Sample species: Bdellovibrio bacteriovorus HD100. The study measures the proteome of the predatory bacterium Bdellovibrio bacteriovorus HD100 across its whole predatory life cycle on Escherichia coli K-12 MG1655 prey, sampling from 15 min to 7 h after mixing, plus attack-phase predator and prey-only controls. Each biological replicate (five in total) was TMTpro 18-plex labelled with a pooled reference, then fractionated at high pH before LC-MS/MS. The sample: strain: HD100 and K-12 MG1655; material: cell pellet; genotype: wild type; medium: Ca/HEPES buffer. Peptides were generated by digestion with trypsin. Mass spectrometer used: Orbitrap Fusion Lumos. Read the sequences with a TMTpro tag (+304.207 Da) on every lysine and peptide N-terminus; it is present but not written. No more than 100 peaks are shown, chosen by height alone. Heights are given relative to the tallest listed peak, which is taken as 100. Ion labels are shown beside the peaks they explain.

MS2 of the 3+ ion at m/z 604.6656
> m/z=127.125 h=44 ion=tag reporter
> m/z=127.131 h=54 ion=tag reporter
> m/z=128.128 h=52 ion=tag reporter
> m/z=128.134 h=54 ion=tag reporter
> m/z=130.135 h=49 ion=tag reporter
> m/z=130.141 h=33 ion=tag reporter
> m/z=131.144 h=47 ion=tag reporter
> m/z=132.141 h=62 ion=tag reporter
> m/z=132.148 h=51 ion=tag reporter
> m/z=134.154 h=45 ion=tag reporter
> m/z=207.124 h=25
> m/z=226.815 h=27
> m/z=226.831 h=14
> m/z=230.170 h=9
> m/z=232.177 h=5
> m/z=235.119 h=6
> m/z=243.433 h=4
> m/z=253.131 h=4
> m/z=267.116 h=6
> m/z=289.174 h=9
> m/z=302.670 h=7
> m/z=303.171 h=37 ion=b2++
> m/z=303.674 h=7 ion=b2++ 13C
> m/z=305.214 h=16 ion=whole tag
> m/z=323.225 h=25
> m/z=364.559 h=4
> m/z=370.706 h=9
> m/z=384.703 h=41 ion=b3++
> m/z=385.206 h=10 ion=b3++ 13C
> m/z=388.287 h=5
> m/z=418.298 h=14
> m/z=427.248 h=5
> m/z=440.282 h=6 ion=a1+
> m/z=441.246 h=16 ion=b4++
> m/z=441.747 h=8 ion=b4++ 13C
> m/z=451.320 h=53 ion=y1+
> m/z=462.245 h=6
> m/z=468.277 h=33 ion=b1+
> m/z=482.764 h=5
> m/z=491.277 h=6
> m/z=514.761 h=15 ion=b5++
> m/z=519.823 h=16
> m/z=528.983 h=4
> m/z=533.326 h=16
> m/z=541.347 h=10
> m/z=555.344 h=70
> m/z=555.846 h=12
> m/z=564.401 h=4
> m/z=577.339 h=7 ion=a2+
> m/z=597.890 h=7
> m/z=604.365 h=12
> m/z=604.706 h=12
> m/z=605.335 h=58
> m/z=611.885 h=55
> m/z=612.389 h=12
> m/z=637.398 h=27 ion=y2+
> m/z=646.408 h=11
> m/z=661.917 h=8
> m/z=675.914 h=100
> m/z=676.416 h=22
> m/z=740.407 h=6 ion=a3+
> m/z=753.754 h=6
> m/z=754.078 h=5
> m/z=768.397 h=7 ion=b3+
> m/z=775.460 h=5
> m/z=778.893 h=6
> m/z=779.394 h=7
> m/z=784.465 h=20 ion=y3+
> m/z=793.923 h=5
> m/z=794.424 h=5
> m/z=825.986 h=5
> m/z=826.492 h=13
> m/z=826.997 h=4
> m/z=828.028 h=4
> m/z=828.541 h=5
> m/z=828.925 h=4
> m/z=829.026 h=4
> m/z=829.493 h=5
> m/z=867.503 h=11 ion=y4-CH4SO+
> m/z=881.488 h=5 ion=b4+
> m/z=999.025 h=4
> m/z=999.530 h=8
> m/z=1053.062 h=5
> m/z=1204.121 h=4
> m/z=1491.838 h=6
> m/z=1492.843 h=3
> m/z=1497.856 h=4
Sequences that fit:
1. YHYLM[+15.9949]FWK, almost certain, 99%
Modified residues: oxidation on M5; Mass error: +1.3 ppm; Intensity explained: 52%; Cleavages seen: 7 of 7; Protein match: Uncharacterized protein (Bd2092, Q6MLC1); Residues: 203-210; Residues the ladder does not order: none